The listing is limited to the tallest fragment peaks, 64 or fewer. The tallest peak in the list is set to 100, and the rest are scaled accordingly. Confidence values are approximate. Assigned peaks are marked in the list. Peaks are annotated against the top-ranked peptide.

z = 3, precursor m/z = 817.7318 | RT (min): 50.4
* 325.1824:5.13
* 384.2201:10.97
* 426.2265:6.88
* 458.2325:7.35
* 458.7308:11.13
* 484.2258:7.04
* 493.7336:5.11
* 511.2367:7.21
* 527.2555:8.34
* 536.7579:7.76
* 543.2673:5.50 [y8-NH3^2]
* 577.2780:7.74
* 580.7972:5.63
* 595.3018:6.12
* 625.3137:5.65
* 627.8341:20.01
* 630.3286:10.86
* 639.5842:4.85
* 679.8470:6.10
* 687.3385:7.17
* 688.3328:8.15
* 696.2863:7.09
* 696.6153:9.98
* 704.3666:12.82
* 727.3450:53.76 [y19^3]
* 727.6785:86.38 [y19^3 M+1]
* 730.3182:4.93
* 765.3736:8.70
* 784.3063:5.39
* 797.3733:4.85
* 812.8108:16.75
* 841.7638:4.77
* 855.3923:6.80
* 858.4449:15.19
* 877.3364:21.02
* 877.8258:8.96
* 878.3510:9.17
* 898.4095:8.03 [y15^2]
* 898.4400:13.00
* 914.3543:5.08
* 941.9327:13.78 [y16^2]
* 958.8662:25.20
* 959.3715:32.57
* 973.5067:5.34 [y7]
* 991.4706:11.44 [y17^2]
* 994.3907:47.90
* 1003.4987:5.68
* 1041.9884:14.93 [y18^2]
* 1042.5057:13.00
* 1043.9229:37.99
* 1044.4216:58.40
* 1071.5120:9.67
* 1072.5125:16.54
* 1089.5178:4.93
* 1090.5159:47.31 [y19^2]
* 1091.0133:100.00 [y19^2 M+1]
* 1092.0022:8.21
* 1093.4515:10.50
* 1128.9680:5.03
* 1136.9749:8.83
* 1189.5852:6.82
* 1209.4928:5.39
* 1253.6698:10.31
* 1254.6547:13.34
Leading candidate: TGIPTVSSTSHSHGEDLLFFYR (good)
Mods: none; Elemental formula: C110H163N29O35; Theoretical neutral mass: 2450.1866 Da; Precursor error: -5.3 ppm; Share of listed intensity explained: 35%; Bonds covered: 6 of 21

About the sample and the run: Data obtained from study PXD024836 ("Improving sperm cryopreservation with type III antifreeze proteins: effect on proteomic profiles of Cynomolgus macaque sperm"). The sample: organism: Macaca fascicularis; material: sperm. The proteins underwent trypsin digestion. The measurements were made on timsTOF Pro.